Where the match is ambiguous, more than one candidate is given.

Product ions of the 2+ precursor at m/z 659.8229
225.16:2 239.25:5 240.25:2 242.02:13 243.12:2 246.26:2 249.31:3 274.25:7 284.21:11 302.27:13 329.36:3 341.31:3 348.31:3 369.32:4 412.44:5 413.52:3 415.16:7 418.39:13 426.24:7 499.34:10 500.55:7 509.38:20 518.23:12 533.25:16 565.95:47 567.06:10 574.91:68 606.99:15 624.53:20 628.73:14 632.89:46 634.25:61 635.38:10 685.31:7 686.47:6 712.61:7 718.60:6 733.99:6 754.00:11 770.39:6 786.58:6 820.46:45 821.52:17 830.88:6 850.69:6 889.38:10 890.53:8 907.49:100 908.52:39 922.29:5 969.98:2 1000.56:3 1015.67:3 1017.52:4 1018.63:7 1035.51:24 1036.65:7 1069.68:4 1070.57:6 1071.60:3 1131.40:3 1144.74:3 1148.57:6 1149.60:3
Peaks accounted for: {"418.39": "y3", "533.25": "y4", "634.25": "y5", "820.46": "y6", "907.49": "y7", "1035.51": "y8", "518.23": "y8++", "1148.57": "y9", "574.91": "y9++", "624.53": "y10++", "284.21": "b3", "412.44": "b4", "499.34": "b5", "685.31": "b6", "786.58": "b7", "1015.67": "b9", "889.38": "y7-H2O", "1017.52": "y8-H2O", "509.38": "y8-H2O++", "565.95": "y9-H2O++", "635.38": "y5 isotope", "821.52": "y6 isotope", "908.52": "y7 isotope", "1036.65": "y8 isotope", "1149.60": "y9 isotope"}
Match: AVLQSWTDNER
P(correct): 0.99
PTMs: none | Monoisotopic mass: 1317.6313 Da | Precursor mass error: -0.1 ppm | Explained intensity: 68% | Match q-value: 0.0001 | Protein: 5-azacytidine-induced protein 2 (Azi2, Q9QYP6) | Species: Mus musculus | Order taken from the database: E10-R11

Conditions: The sample analysed here came from Mus musculus. Sample details: material: testis; treatment: anti-ASB1 immunoprecipitation; extract: immunoprecipitate, in-gel tryptic digest. Digestion of the proteins employed trypsin. The measurements were made on LTQ Orbitrap Velos. Fragment m/z values are accurate only to about 0.5.